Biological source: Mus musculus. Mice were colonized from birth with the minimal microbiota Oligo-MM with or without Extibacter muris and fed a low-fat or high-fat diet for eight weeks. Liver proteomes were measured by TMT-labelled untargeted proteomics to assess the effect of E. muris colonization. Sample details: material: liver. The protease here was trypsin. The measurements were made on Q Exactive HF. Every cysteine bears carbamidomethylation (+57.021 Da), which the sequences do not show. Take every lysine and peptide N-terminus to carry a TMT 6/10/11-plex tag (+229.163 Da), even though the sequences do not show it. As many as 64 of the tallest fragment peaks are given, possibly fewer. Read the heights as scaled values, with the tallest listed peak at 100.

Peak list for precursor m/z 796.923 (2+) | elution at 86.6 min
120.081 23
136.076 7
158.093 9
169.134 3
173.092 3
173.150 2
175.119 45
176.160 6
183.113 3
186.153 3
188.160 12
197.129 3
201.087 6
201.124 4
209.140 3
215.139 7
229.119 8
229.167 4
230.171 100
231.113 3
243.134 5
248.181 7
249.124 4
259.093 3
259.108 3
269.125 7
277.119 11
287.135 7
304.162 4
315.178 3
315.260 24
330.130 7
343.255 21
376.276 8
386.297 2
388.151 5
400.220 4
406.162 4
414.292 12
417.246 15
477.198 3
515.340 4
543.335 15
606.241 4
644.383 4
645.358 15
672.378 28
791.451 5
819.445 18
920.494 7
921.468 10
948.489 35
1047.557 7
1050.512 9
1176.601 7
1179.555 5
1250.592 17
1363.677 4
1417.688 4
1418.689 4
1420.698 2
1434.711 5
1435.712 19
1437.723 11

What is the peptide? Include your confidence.
IAEEFEVELER - 99%

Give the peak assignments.
y(1) = 175.119; y(2) = 304.162; y(3) = 417.246; y(5) = 645.358; y(7) = 921.468; y(8) = 1050.512; y(9) = 1179.555; y(10) = 1250.592; b(1) = 343.255; b(2) = 414.292; b(3) = 543.335; b(4) = 672.378; b(5) = 819.445; b(6) = 948.489; b(7) = 1047.557; b(8) = 1176.601; y(1)-NH3 = 158.093; y(2)-NH3 = 287.135; y(3)-NH3 = 400.220; a(1) = 315.260; a(2) = 386.297; a(3) = 515.340; a(4) = 644.383; a(5) = 791.451; a(6) = 920.494; int(AE-CO) = 173.092; int(AE) = 201.087; int(EV-CO) = 201.124; int(EL-CO) = 215.139; int(EV) = 229.119; int(EL) = 243.134; int(EF-CO) = 249.124; int(EE) = 259.093; int(EF-H2O) = 259.108; int(EF) = 277.119; int(AEE) = 330.130; int(EEF-H2O) = 388.151; int(EEF) = 406.162; int(AEEF) = 477.198; immonium F = 120.081; cleaved tag = 230.171

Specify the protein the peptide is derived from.
Pyruvate carboxylase, mitochondrial (Pc, Q05920), residues 1044 to 1054 (not unique: other genes encoding it, 1).

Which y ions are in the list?
y1, y2, y3, y5, y7, y8, y9 and y10.